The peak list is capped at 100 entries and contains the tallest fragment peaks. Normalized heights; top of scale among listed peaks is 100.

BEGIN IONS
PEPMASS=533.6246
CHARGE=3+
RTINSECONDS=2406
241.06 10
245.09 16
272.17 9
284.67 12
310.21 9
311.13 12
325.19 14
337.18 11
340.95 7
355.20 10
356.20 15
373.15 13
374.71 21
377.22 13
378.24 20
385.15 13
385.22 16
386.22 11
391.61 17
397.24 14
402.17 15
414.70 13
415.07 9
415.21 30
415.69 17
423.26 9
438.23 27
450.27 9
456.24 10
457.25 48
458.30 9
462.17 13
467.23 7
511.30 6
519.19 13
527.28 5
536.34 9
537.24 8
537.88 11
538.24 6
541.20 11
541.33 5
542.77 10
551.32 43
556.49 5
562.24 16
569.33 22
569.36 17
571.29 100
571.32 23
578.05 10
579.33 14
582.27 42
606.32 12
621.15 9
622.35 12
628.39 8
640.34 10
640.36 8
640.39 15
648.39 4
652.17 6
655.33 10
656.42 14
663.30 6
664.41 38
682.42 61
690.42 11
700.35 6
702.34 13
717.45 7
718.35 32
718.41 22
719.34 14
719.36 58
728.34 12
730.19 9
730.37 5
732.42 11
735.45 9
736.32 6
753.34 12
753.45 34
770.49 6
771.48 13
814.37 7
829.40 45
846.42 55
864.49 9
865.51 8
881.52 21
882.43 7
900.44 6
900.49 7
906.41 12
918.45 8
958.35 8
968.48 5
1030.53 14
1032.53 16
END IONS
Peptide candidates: {"IPGSLTLAQFNANPR": "99%"}
Modified residues: none; Monoisotopic mass: 1597.8576 Da; Error: -3.5 ppm; Matched intensity: 40%; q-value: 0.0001; Source protein: TonB dependent receptor (CCNA_03615, A0A0H3CDK2); Location: 260-274; Species: Caulobacter vibrioides; Precursor neutral mass: 1597.852 Da
Marked peaks:
* 272.17 = y2
* 337.18 = b4-H2O
* 355.20 = b4
* 386.22 = y3
* 415.21 = y7-NH3++
* 450.27 = b5-H2O
* 456.24 = int PGSLT
* 457.25 = y4
* 541.33 = a6
* 551.32 = b6-H2O
* 569.33 = b6
* 571.29 = y5
* 664.41 = b7-H2O
* 682.42 = b7
* 718.35 = y6
* 735.45 = b8-H2O
* 753.45 = b8
* 829.40 = y7-NH3
* 846.42 = y7
* 864.49 = b9-NH3
* 881.52 = b9
* 900.44 = y8-NH3
* 1030.53 = y9

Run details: The sample was sourced from Caulobacter vibrioides NA1000. Conditions of this sample: strain: NA1000; medium: PYE. Proteins were proteolysed with trypsin. The instrument was timsTOF Pro.